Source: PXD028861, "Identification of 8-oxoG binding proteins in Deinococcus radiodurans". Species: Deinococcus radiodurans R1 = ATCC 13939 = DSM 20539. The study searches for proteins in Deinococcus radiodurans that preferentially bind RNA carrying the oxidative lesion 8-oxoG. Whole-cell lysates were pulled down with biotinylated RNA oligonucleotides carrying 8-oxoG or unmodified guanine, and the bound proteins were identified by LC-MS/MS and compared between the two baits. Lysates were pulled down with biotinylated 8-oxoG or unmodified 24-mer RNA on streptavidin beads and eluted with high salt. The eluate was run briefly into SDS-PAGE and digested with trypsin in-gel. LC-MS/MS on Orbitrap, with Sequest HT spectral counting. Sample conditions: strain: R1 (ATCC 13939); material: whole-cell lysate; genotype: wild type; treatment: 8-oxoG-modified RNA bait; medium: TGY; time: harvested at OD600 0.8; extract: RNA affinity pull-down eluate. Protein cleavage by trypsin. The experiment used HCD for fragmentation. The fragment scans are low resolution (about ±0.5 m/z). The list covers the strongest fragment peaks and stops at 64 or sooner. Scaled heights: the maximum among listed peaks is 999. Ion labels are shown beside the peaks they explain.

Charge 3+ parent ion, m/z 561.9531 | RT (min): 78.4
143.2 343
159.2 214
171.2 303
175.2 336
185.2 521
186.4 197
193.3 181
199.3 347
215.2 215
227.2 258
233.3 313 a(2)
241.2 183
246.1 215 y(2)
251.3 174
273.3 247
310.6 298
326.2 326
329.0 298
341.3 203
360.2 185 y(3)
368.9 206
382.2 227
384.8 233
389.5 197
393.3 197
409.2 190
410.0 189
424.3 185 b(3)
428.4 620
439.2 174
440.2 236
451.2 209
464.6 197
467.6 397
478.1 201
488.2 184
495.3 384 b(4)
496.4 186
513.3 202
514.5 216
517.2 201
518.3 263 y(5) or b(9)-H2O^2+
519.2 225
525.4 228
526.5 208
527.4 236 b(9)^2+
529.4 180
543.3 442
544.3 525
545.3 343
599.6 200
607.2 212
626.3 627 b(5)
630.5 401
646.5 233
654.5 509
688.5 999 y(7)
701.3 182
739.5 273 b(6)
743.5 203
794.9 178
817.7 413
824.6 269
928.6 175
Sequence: IM(+15.99)YAMLQEGLASNVK
Match probability: 0.90
Other candidates: IMYAM(+15.99)LQEGLASNVK (0.05)
The peaks do not settle the modification site.
Chemical formula: C73H122N18O23S2
Theoretical neutral mass: 1682.8372 Da
Protein: DNA gyrase subunit A (gyrA, Q9RT53)
Position in protein: 44-58
Protein's organism: Deinococcus radiodurans
Precursor neutral mass: 1682.837 Da